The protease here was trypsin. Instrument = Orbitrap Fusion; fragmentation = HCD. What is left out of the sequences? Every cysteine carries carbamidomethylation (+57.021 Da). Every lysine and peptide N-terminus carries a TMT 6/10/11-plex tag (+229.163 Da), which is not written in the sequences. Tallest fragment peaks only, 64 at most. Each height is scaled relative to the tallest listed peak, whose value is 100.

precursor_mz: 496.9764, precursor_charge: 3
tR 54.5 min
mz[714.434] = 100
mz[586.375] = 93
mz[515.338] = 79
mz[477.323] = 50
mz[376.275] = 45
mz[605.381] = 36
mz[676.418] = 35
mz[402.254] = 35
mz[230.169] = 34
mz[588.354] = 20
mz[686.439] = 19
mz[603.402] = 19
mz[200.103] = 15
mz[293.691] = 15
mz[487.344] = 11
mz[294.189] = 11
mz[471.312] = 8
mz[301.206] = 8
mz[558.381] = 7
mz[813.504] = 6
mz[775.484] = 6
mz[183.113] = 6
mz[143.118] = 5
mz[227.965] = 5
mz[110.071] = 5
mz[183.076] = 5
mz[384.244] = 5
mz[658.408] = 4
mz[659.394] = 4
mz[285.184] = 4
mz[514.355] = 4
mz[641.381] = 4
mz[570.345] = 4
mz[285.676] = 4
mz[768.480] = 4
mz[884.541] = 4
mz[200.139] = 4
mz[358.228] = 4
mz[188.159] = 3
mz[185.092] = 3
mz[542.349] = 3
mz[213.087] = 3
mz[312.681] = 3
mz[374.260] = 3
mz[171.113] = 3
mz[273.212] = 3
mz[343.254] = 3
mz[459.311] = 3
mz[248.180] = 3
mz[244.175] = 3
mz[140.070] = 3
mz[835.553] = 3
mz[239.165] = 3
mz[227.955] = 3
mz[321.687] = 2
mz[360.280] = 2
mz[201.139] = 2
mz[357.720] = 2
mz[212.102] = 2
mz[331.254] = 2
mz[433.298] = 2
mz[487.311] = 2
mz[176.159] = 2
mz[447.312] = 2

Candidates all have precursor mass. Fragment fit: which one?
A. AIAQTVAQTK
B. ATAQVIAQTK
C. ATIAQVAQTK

Candidate C. Matches (b and y ions) = 10 for A, 9 for B and 13 for C.

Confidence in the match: secure, 99%
Ions assigned: 143.12 is VA-CO internal; 171.11 is VA internal; 200.10 is AQ internal; 230.17 is tag ion; 239.17 is y2 2+; 273.21 is a1; 294.19 is y3-H2O 2+; 301.21 is b1; 374.26 is a2; 376.28 is y1; 384.24 is b2-H2O; 402.25 is b2; 459.31 is y2-H2O; 477.32 is y2; 487.34 is a3; 515.34 is b3; 558.38 is a4; 586.38 is b4; 588.35 is y3-NH3; 605.38 is y3; 658.41 is y4-H2O; 659.39 is y4-NH3; 676.42 is y4; 686.44 is a5; 714.43 is b5; 775.48 is y5; 813.50 is b6; 884.54 is b7